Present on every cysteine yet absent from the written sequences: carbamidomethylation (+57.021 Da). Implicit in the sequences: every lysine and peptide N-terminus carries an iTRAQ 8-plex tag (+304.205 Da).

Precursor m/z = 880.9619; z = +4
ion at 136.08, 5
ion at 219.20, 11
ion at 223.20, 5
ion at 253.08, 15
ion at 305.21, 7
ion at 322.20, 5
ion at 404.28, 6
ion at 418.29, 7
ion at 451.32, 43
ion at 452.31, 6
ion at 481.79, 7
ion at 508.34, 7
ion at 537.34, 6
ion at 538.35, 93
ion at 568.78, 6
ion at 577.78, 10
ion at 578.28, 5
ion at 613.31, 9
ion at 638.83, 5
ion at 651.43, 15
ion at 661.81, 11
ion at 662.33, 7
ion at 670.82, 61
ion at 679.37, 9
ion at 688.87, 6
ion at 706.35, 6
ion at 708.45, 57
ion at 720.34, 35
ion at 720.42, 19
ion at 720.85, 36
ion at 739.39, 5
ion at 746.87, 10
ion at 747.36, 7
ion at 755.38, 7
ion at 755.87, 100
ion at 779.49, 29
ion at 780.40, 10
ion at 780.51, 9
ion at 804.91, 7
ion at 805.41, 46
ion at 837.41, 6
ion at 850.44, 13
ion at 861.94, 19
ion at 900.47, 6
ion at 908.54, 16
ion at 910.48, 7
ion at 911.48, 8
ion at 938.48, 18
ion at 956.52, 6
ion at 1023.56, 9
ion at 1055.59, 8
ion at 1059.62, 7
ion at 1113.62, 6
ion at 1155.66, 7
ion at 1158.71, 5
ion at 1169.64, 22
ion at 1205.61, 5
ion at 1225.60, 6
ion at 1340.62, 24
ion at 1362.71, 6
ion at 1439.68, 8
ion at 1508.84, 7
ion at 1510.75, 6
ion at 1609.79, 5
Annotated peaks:
| m/z | ion |
|---|---|
| 451.32 | y1 |
| 538.35 | y2 |
| 651.43 | y3 |
| 708.45 | y4 |
| 779.49 | y5 |
| 908.54 | y6 |
| 1055.59 | y7 |
| 1169.64 | y9 |
| 850.44 | y14++ |
| 956.52 | y16++ |
| 679.37 | b3 |
| 938.48 | b6 |
| 1225.60 | b9 |
| 1340.62 | b10 |
| 1439.68 | b11 |
| 1510.75 | b12 |
| 1609.79 | b13 |
| 1362.71 | y25-NH3++ |
| 305.21 | cleaved tag |
Interpretation: NM(+15.99)ITGTSQ(+0.98)ADVAVLVIDSSQGGFEAGISK
How sure: 0.95
Runners-up: none close
Calculated monoisotopic mass: 3519.8228 Da
Precursor mass error: -1.2 ppm
Bonds covered: 16 of 28
Protein's organism: Phaeodactylum tricornutum
Precursor neutral mass: 3519.818 Da
Stretches of unproven order: N1-I3, T4-T6, S7-A9, L14-V15, I16-Q20

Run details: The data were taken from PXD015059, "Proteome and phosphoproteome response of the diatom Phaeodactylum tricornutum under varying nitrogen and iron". Derived from Phaeodactylum tricornutum. Sample conditions: material: cells. Enzyme used for proteolysis: trypsin. Instrument = LTQ Orbitrap Velos.